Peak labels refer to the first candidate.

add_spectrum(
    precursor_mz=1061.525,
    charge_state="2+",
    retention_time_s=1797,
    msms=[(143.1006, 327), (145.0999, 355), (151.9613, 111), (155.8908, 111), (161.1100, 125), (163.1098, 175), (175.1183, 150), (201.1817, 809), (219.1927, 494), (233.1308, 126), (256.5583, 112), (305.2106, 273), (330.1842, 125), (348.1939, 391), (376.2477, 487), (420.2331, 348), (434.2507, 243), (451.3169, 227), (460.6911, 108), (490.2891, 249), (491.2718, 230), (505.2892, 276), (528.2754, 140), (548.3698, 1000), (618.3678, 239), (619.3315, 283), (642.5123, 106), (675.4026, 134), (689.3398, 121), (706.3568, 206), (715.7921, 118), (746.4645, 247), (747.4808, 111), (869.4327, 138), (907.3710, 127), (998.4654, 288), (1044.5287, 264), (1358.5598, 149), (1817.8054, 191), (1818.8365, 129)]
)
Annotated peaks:
451.32	y1
548.37	y2
746.46	y4
376.25	b1
490.29	b2
619.33	b3
706.36	b4
869.43	b5
998.47	b6
689.34	b4-NH3
1358.56	b9-H2O
305.21	cleaved tag
ID: [iTRAQ8plex]-ANESYEC[Carbamidomethyl]SMPTPK[iTRAQ8plex], 99%
Modified residues: an iTRAQ 8-plex tag on the N-terminus, carbamidomethylation on C7 and an iTRAQ 8-plex tag on K13; From protein: Mediator complex subunit 16 C-terminal domain-containing protein (C7M84_022804, A0A423U5S6); Position in protein: 276-288; Measured neutral mass: 2121.035 Da; Residues the ladder does not order: C7-M9, P10-T11

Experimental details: The specimen is from Penaeus vannamei. Recorded for this sample: material: hepatopancreas; treatment: white spot syndrome virus infection; time: 12 h post infection. Peptides were produced with trypsin as the protease. MS used: Q Exactive HF.